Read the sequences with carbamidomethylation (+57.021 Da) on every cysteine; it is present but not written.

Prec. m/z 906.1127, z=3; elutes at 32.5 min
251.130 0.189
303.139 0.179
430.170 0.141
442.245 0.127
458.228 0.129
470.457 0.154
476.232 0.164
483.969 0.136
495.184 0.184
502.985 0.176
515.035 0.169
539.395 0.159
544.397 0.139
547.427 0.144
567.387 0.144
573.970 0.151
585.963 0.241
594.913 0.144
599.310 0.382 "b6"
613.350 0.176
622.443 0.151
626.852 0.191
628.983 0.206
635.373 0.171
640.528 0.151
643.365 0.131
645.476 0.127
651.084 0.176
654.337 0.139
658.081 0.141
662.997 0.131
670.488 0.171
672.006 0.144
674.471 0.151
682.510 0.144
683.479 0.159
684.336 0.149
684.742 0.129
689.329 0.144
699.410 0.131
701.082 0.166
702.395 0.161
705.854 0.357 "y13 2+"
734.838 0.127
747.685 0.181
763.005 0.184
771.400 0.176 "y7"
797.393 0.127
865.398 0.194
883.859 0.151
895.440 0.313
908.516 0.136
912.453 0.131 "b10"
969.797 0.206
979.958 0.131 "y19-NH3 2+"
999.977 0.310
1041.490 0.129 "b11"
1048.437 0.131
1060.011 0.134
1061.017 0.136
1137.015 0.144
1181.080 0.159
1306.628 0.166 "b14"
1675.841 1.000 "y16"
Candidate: DEIGALAAGNEPPAPQAQQSATPETPR
Confidence: low, 60%
Close rivals: n/a
Precursor neutral mass: 2715.316 Da

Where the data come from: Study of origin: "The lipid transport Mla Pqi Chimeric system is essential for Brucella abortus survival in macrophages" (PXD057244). Biological source: Brucella abortus. Recorded for this sample: material: cell lysate; extract: Strep-tag affinity pull-down of MpcA (MagStrep XT beads). Digestion: trypsin. Instrument for these spectra: timsTOF Pro.